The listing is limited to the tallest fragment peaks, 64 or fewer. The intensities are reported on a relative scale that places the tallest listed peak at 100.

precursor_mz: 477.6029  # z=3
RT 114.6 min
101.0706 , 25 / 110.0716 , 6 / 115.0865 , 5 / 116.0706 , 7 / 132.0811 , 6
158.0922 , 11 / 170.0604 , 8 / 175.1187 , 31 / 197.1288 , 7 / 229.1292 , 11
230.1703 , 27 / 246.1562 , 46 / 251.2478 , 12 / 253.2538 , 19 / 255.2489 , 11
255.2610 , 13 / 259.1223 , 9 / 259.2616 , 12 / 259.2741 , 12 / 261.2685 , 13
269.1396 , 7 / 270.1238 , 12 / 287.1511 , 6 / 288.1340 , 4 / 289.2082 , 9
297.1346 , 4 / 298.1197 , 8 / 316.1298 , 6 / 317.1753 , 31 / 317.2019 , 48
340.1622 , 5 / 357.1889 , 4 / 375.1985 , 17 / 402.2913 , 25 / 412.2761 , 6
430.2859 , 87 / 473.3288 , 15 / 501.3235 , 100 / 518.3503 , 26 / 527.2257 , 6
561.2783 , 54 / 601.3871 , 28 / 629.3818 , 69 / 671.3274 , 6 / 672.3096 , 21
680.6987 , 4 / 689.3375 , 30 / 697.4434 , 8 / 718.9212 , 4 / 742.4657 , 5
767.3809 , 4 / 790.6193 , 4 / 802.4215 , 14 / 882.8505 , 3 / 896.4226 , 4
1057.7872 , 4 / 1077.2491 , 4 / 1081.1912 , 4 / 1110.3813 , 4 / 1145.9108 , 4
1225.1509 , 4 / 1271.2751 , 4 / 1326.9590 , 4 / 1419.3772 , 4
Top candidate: (+229.16)-SIAQLQWEAR (very high, 99%)
Modified residues: a TMT 6/10/11-plex tag on the N-terminus
Chemical formula: C61[13C]4H104N17[15N]O18
Monoisotopic mass: 1429.7881 Da
Precursor mass error: -0.8 ppm
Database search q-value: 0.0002
Organism: Mytilus galloprovincialis
Order not fixed by the main ion series: none
Peaks accounted for:
b3 501.3235
b2 430.2859
b4 629.3818
y4 561.2783
b1 317.2019
y2 246.1562
y1 175.1187
y5 689.3375
a4 601.3871
intact tag 230.1703
imm Q 101.0706
a2 402.2913
y5-NH3 672.3096
y3 375.1985
a3 473.3288
y6 802.4215
y1-NH3 158.0922
y2-NH3 229.1292
a1 289.2082
internal WE-H2O 298.1197
b2-H2O 412.2761
y5-H2O 671.3274
internal WE 316.1298
b5 742.4657
internal WE-CO 288.1340
y3-H2O 357.1889

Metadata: Material from Mytilus galloprovincialis was analysed. The proteins had been digested by trypsin. Data were collected on LTQ Orbitrap Elite.